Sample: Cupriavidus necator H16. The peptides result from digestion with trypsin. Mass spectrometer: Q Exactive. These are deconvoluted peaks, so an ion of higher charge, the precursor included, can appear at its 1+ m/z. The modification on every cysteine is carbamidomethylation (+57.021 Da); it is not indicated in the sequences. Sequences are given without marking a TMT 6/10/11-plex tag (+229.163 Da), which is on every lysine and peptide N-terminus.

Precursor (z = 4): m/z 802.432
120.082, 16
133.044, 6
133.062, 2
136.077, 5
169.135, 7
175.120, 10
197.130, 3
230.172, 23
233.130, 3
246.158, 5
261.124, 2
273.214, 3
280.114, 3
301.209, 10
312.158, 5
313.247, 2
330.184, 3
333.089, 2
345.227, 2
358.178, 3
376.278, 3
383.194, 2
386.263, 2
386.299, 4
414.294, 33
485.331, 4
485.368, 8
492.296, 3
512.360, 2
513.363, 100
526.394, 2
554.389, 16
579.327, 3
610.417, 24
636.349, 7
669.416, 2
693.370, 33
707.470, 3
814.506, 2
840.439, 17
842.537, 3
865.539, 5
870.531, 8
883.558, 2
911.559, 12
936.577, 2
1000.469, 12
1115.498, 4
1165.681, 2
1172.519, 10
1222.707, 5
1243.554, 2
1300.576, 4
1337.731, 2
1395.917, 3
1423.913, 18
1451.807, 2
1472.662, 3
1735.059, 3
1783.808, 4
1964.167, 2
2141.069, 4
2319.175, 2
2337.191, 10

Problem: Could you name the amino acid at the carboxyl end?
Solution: R, arginine.

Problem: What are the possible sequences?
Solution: ALVPPYPVKPVDATGAGDCFGGSFVAR (prob. 0.99)

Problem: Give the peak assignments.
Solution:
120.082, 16 imm(F)
133.044, 6 imm(C(cam))
133.062, 2 none
136.077, 5 imm(Y)
169.135, 7 int VP-CO
175.120, 10 y1
197.130, 3 int VP
230.172, 23 whole tag
233.130, 3 int PY-CO
246.158, 5 y2
261.124, 2 int PY
273.214, 3 a1
280.114, 3 none
301.209, 10 b1
312.158, 5 int PVD
313.247, 2 none
330.184, 3 none
333.089, 2 int GDC
345.227, 2 y3
358.178, 3 int PPY
376.278, 3 none
383.194, 2 int PVDA
386.263, 2 none
386.299, 4 a2
414.294, 33 b2
485.331, 4 none
485.368, 8 a3
492.296, 3 y4
512.360, 2 none
513.363, 100 b3
526.394, 2 none
554.389, 16 int PVK
579.327, 3 y5
610.417, 24 b4
636.349, 7 y6
669.416, 2 int KPVD
693.370, 33 y7
707.470, 3 b5
814.506, 2 int PYPVK
840.439, 17 y8
842.537, 3 a6
865.539, 5 int PVKPVD
870.531, 8 b6
883.558, 2 none
911.559, 12 int PPYPVK
936.577, 2 none
1000.469, 12 y9
1115.498, 4 y10
1165.681, 2 none
1172.519, 10 y11
1222.707, 5 none
1243.554, 2 y12
1300.576, 4 y13
1337.731, 2 none
1395.917, 3 a9
1423.913, 18 b9
1451.807, 2 none
1472.662, 3 y15
1735.059, 3 b12
1783.808, 4 y18
1964.167, 2 b15
2141.069, 4 y19
2319.175, 2 y21-H2O
2337.191, 10 y21